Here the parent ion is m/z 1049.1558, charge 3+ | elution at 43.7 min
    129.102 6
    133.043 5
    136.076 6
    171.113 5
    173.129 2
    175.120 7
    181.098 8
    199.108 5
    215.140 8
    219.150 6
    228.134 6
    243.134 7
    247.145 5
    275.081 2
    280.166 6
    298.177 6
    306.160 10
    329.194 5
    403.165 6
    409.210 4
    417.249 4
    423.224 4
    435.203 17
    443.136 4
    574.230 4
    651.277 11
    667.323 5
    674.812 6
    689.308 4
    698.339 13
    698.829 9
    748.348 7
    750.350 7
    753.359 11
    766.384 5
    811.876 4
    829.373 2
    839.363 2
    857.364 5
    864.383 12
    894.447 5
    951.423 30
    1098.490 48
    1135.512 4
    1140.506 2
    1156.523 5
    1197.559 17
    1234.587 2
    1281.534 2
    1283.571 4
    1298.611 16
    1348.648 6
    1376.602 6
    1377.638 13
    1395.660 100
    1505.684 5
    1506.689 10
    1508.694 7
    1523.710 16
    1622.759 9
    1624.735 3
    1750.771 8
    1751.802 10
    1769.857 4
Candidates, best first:
1) LEC(+57.02)GGGPWGNKGYFVQPTVFSNVTDEMR | 0.99
PTMs: carbamidomethylation on C3 | Calculated monoisotopic mass: 3144.4433 Da | Precursor error: +0.7 ppm | Protein's organism: Homo sapiens | Neutral mass: 3144.446 Da
Peak annotations: {"133.04": "imm. C(cam)", "136.08": "imm. Y", "171.11": "PT-CO internal", "175.12": "y1", "181.10": "PT-H2O internal", "199.11": "PT internal", "215.14": "a2", "219.15": "FV-CO internal", "228.13": "VQ internal", "243.13": "b2", "247.15": "FV internal", "275.08": "C(+57.02)GG internal", "280.17": "PTV-H2O internal", "298.18": "PTV internal", "306.16": "y2", "403.17": "b3", "435.20": "y3", "574.23": "b6", "651.28": "y5", "698.34": "y12++", "750.35": "y6", "753.36": "y13-H2O++", "811.88": "b15++", "829.37": "a8", "857.36": "b8", "864.38": "y7", "951.42": "y8", "1098.49": "y9", "1156.52": "b11", "1197.56": "y10", "1298.61": "y11", "1376.60": "b13", "1377.64": "y12-H2O", "1395.66": "y12", "1505.68": "b14-H2O", "1506.69": "y13-NH3", "1523.71": "y13", "1622.76": "b15", "1769.86": "y15"}

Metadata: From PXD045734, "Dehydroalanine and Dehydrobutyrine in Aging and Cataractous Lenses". organism=Homo sapiens. Sample conditions: material: lens fiber cells; extract: urea-insoluble fraction. The protease used was trypsin. Tandem mass spectra were obtained on Q Exactive by means of HCD fragmentation.